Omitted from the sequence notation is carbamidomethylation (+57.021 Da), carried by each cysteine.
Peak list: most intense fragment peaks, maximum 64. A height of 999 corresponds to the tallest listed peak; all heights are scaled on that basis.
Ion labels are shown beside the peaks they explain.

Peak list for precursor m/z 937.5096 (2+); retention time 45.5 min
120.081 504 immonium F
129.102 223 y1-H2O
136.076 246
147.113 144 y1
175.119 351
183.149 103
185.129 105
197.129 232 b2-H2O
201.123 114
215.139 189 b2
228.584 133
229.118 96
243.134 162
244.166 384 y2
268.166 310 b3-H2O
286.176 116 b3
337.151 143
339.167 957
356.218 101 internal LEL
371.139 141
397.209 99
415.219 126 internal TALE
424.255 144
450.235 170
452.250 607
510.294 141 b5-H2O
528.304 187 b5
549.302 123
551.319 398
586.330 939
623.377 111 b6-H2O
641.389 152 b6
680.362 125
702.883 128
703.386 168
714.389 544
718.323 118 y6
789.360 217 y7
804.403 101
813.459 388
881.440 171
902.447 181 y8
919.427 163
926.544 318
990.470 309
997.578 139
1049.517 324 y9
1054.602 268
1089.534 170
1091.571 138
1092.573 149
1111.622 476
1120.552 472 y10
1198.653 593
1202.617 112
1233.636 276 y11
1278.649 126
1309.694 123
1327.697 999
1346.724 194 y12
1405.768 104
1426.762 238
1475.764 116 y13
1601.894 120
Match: LTALELIAFLATEEDPK
Est. probability: 99%
Precursor mass error: -2.0 ppm; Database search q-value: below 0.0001; Protein's organism: Homo sapiens; Observed mass: 1873.005 Da; Order taken from the database: L1-T2, T12-D15

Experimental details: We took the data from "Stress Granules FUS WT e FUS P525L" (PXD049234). Organism(s): Homo sapiens. The study characterises the protein content of stress granules in a neural human cell model carrying wild-type FUS or the ALS-linked FUS P525L mutant. Stress granules induced by arsenite were immunoprecipitated through GFP-tagged G3BP1, with beads-only controls, in triplicate. The sample: material: stress granule immunoprecipitate; genotype: FUS P525L; treatment: anti-GFP pull-down (GFP-G3BP1); stress: sodium arsenite 0.5 mM. Proteins were subjected to digestion with trypsin. For these measurements the instrument was Orbitrap Exploris 480 and fragmentation was done by HCD.